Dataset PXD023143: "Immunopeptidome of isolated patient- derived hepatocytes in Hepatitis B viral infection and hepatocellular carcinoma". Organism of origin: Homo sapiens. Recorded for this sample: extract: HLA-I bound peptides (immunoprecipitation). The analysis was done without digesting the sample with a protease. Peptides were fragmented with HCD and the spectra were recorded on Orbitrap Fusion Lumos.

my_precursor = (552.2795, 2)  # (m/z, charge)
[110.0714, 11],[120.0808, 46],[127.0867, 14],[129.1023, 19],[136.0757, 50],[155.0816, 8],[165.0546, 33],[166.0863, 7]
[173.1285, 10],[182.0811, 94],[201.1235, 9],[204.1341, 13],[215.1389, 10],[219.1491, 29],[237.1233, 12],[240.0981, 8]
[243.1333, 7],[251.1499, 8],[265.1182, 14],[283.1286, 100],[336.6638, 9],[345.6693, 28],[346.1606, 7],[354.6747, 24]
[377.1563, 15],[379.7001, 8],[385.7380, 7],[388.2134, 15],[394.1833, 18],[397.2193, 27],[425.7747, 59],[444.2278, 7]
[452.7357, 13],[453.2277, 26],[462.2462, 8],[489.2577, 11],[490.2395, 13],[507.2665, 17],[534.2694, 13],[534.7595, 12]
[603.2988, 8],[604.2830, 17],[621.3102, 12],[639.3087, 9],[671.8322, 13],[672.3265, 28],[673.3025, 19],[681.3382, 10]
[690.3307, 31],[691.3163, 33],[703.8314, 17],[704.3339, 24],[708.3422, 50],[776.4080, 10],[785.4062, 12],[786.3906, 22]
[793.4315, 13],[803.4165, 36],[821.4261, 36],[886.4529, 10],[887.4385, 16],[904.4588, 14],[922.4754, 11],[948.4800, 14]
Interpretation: QQHINSLTY - secure, 99%
Chemical formula: C48H74N14O16 | Error: +3.4 ppm | Intensity explained: 57% | Bond coverage: 6 of 8 | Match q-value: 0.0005 | Protein match: Nuclear pore complex protein Nup98-Nup96 (NUP98, P52948) | Residues the ladder does not order: Q1-H3
Peak annotations:
110.0714  immonium H
136.0757  immonium Y
173.1285  int. SL-CO
182.0811  y1+
201.1235  int. SL
215.1389  int. LT
240.0981  b2-NH3+
251.1499  int. HI
265.1182  y2-H2O+
283.1286  y2+
345.6693  b6-H2O++
346.1606  b6-NH3++
354.6747  b6++
377.1563  b3-NH3+
394.1833  b3+
452.7357  b8-H2O++
453.2277  b8-NH3++
489.2577  b4-H2O+
490.2395  b4-NH3+
507.2665  b4+
603.2988  b5-H2O+
604.2830  b5-NH3+
621.3102  b5+
690.3307  b6-H2O+
691.3163  b6-NH3+
708.3422  b6+
793.4315  a7+
803.4165  b7-H2O+
821.4261  b7+
904.4588  b8-H2O+
922.4754  b8+